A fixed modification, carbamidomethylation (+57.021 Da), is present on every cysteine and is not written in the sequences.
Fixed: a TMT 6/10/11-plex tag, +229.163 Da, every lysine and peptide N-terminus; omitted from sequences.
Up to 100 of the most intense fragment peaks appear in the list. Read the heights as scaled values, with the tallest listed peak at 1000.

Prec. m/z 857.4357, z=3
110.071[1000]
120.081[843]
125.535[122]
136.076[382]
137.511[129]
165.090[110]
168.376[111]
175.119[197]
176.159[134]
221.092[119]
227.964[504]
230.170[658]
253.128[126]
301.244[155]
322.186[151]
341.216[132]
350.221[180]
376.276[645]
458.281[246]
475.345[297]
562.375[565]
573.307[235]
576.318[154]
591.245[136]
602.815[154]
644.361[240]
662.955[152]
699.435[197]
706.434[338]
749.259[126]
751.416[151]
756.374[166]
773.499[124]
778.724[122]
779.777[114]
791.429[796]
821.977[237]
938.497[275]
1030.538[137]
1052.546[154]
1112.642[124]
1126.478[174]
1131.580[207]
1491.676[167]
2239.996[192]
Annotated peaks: y1 +K = 376.276, y2 +V = 475.345, y3 +S = 562.375, y4 +H = 699.435, y4++ = 350.221, y7 +SDE = 1030.538, y8 +T = 1131.580, b2 +VE = 458.281, b3 +W = 644.361, b4 +F = 791.429, b5 +F = 938.497, b6 +N = 1052.546, y4-H2O++ = 341.216, a1 = 301.244, imm. H = 110.071, imm. F = 120.081, whole tag = 230.170
Possible identities:
- VEWFFNNSSVTSDEHSVK - 99%
Explained intensity: 58%
Cleavages seen: 11 of 17
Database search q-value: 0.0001

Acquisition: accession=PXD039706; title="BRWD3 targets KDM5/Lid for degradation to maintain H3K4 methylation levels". In terms of species, the sample is from Drosophila melanogaster. The peptides result from digestion with trypsin. Fragmentation by HCD; spectra measured on Orbitrap Fusion.